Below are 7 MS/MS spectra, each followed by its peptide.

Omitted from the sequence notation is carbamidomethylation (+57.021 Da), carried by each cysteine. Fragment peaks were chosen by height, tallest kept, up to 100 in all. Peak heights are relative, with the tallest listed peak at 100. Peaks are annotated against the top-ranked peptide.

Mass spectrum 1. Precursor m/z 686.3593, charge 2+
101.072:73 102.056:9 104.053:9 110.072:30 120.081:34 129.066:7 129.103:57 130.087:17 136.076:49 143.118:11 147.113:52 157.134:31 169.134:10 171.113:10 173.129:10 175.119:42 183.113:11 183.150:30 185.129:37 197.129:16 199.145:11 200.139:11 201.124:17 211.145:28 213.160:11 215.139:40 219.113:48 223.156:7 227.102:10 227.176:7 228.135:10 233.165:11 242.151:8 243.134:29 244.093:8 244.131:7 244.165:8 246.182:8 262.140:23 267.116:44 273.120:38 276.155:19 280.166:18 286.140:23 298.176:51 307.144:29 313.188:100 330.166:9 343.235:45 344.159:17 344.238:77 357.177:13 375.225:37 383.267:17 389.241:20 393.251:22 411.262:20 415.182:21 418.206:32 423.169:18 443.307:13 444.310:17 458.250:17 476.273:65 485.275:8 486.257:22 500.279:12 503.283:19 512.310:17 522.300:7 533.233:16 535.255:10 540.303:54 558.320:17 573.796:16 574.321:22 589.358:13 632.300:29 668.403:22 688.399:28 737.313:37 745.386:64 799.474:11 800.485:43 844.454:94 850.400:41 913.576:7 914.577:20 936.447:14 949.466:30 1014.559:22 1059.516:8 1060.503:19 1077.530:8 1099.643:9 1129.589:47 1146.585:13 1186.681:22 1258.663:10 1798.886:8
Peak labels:
m/z 101.072: imm Q
m/z 102.056: imm E
m/z 175.119: y1+
m/z 215.139: a2+
m/z 243.134: b2+
m/z 273.120: y2-NH3+
m/z 330.166: a3+
m/z 415.182: b4+
m/z 418.206: y3+
m/z 533.233: y4+
m/z 632.300: y5+
m/z 745.386: y6+
m/z 844.454: y7+
m/z 1014.559: y9+
m/z 1129.589: y10+
Peptide matches: {"IEDGIVLVDQDR": "99%"}

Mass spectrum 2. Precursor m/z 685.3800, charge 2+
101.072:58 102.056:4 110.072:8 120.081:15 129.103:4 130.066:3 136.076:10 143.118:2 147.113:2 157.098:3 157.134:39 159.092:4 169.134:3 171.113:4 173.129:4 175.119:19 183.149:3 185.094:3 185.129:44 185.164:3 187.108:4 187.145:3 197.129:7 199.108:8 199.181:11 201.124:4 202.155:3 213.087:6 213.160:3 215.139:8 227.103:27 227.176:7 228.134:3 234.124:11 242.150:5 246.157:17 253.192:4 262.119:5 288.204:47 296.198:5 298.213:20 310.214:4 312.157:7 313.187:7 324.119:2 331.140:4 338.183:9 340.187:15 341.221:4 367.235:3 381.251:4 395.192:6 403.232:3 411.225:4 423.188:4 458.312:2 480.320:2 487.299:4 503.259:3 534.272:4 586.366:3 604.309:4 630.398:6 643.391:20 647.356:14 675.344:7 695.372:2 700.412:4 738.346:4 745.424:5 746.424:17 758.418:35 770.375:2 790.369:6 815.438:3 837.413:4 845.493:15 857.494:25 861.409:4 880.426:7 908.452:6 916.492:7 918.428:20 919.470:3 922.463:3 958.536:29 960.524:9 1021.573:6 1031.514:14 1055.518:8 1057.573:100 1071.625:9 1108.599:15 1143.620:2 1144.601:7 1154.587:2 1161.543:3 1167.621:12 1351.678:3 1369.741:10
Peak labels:
m/z 101.072: imm Q
m/z 157.134: a2+
m/z 175.119: y1+
m/z 185.129: b2+
m/z 288.204: y2+
m/z 312.157: PDV internal
m/z 313.187: b3+
m/z 403.232: y3+
m/z 411.225: PDVV internal
m/z 534.272: y4+
m/z 647.356: y5+
m/z 746.424: y6+
m/z 845.493: y7+
m/z 960.524: y8+
m/z 1057.573: y9+
m/z 1167.621: y10-H2O+
Peptide matches: {"ALQPDVVLMDIR": "99%"}

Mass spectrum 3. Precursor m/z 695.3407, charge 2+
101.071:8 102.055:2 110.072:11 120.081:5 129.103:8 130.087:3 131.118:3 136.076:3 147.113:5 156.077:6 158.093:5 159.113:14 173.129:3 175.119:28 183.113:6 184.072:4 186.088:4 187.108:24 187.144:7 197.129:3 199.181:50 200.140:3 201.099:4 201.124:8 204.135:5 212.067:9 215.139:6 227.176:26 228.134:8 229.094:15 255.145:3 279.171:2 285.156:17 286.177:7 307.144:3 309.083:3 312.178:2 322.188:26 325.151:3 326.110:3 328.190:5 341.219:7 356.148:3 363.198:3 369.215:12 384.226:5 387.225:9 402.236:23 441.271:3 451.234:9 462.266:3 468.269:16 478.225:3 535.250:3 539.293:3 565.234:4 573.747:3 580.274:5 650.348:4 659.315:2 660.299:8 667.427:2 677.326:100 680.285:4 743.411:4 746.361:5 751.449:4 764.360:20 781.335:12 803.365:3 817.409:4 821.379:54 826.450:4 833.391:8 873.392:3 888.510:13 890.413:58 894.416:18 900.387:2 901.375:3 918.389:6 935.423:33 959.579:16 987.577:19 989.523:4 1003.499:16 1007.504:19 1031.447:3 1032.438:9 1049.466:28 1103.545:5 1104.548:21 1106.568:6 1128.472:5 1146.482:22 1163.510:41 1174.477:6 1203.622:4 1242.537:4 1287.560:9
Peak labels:
m/z 102.055: imm E
m/z 120.081: imm F
m/z 158.093: y1-NH3+
m/z 175.119: y1+
m/z 199.181: a2+
m/z 200.140: LN-CO internal
m/z 201.099: NN-CO internal
m/z 227.176: b2+
m/z 228.134: LN internal
m/z 229.094: NN internal
m/z 322.188: y2+
m/z 341.219: b3+
m/z 356.148: PEE internal
m/z 451.234: y3+
m/z 573.747: y10-NH3++
m/z 580.274: y4+
m/z 659.315: y5-H2O+
m/z 660.299: y5-NH3+
m/z 677.326: y5+
m/z 764.360: y6+
m/z 803.365: y7-H2O+
m/z 821.379: y7+
m/z 918.389: y8-NH3+
m/z 935.423: y8+
m/z 1031.447: y9-H2O+
m/z 1032.438: y9-NH3+
m/z 1049.466: y9+
m/z 1146.482: y10-NH3+
m/z 1163.510: y10+
Peptide matches: {"LLNNNGSPEEFR": "99%"}

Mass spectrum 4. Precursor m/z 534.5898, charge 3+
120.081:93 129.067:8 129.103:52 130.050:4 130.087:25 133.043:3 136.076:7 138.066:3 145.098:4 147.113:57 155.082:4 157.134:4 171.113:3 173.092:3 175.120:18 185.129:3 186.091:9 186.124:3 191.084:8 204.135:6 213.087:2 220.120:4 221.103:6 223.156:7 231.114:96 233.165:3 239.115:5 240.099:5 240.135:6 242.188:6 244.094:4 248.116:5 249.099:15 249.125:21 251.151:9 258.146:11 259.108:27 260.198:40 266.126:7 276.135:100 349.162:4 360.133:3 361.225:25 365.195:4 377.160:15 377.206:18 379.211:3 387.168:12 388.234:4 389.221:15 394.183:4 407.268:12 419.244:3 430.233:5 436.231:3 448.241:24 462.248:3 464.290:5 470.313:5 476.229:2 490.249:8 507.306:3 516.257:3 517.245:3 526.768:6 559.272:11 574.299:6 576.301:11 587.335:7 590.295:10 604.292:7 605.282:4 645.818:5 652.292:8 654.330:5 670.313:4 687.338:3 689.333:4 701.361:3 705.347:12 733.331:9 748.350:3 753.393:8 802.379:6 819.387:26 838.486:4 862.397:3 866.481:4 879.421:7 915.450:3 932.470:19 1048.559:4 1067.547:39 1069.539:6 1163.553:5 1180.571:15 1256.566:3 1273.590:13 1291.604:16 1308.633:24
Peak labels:
m/z 120.081: imm F
m/z 129.103: y1-H2O+
m/z 130.087: y1-NH3+
m/z 147.113: y1+
m/z 249.125: a2+
m/z 258.146: y2-H2O+
m/z 259.108: b2-H2O+
m/z 365.195: HLN internal
m/z 377.206: y3+
m/z 379.211: QHL internal
m/z 387.168: b3-H2O+
m/z 394.183: QQH internal
m/z 430.233: y4-H2O+
m/z 448.241: y4+
m/z 559.272: y5-NH3+
m/z 576.301: y5+
m/z 590.295: y10-H2O++
m/z 652.292: b5-H2O+
m/z 654.330: y11-H2O++
m/z 687.338: y6-H2O+
m/z 705.347: y6+
m/z 819.387: y7+
m/z 879.421: b7-H2O+
m/z 915.450: y8-NH3+
m/z 932.470: y8+
m/z 1069.539: y9+
m/z 1180.571: y10-NH3+
m/z 1308.633: y11-NH3+
Peptide matches: {"EFQQHLNEQATEK": "99%"}

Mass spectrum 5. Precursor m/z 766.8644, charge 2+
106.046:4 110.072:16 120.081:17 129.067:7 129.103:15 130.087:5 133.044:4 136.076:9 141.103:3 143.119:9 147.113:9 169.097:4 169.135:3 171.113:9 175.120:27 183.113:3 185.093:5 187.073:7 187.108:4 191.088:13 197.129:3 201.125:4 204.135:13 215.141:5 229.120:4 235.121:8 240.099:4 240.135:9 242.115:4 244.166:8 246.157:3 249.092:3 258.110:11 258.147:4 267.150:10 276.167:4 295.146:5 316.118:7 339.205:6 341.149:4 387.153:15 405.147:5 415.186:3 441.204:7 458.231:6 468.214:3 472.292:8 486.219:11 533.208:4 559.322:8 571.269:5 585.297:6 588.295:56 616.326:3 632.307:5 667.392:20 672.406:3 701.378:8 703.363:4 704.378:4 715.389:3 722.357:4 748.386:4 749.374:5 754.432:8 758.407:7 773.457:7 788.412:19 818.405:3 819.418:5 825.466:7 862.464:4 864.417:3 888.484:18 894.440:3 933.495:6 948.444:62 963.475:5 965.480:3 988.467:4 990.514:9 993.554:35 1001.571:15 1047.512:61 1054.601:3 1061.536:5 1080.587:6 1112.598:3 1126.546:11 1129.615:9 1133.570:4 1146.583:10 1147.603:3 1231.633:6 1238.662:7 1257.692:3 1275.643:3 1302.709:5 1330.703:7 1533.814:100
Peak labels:
m/z 129.067: b2+
m/z 133.044: imm C(cam)
m/z 175.120: y1+
m/z 240.099: b3-H2O+
m/z 258.110: b3+
m/z 316.118: GEE internal
m/z 387.153: b4+
m/z 415.186: GEEV internal
m/z 468.214: b5-H2O+
m/z 486.219: b5+
m/z 571.269: y5-NH3+
m/z 588.295: y5+
m/z 701.378: y6+
m/z 788.412: y7+
m/z 948.444: y8+
m/z 1047.512: y9+
m/z 1146.583: y10+
Peptide matches: {"AGEEVVCSIPMANR": "99%"}

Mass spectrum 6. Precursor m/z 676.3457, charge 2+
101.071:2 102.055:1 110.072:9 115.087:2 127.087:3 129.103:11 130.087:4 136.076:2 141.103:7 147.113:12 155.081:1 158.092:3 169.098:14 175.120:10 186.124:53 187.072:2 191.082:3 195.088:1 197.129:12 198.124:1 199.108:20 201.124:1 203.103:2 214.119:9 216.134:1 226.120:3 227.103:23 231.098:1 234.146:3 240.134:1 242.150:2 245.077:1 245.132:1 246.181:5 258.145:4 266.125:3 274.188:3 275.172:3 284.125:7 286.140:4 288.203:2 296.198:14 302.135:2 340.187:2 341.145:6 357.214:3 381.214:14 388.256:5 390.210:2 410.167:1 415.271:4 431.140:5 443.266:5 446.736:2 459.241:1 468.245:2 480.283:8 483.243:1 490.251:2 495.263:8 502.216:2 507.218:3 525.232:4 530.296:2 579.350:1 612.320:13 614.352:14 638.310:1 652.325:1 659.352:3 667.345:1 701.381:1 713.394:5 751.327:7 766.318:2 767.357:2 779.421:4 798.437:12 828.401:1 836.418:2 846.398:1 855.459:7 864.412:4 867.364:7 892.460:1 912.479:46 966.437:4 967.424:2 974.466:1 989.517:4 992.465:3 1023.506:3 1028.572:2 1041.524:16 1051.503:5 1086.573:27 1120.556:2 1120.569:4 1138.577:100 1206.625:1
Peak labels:
m/z 101.071: imm Q
m/z 102.055: imm E
m/z 127.087: GP-CO internal
m/z 129.103: y1-H2O+
m/z 130.087: y1-NH3+
m/z 147.113: y1+
m/z 155.081: GP internal
m/z 186.124: a2+
m/z 187.072: EG internal
m/z 197.129: VP internal
m/z 199.108: PE-CO internal
m/z 214.119: b2+
m/z 227.103: PE internal
m/z 242.150: LQ internal
m/z 258.145: y2-NH3+
m/z 275.172: y2+
m/z 284.125: PEG internal
m/z 340.187: PEL internal
m/z 341.145: PEGG internal
m/z 388.256: y3+
m/z 468.245: PELQ internal
m/z 525.232: PEGGPS internal
m/z 614.352: y5+
m/z 667.345: precursor-H2O++
m/z 701.381: y6+
m/z 798.437: y7+
m/z 855.459: y8+
m/z 912.479: y9+
m/z 1023.506: y10-H2O+
m/z 1041.524: y10+
m/z 1120.569: y11-H2O+
m/z 1138.577: y11+
Peptide matches: {"NVPEGGPSPELQK": "99%"}

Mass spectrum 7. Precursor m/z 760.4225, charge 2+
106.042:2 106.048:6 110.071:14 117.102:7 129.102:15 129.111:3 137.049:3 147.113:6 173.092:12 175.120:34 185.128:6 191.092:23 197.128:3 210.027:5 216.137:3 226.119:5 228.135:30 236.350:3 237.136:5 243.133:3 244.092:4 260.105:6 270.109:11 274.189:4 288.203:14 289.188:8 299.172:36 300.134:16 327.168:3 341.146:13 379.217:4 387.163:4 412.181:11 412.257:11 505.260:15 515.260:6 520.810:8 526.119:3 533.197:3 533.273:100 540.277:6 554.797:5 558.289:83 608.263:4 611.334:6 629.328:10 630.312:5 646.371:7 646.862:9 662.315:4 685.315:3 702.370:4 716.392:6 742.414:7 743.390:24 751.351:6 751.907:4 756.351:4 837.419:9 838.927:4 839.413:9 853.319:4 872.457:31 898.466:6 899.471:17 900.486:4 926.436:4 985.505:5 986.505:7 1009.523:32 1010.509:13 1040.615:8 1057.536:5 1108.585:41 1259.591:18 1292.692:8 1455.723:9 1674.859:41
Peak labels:
m/z 110.071: imm H
m/z 175.120: y1+
m/z 228.135: b2+
m/z 288.203: y2+
m/z 299.172: b3+
m/z 412.257: b4+
m/z 505.260: y8++
m/z 554.797: y9++
m/z 611.334: y10++
m/z 646.862: y11++
m/z 702.370: y12-NH3++
m/z 751.907: precursor-NH3++
m/z 872.457: y7+
m/z 1009.523: y8+
m/z 1108.585: y9+
m/z 1292.692: y11+
Peptide matches: {"VQAIVHQQAQELR": "99%"}

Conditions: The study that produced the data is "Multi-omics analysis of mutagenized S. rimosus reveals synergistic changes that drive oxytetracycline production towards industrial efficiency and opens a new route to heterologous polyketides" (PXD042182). The analysed material came from Streptomyces rimosus subsp. rimosus. Protein digestion was performed with trypsin. Mass spectrometer used: Q Exactive HF. Fragment m/z values are singly charged equivalents where a charge could be assigned, and as recorded otherwise.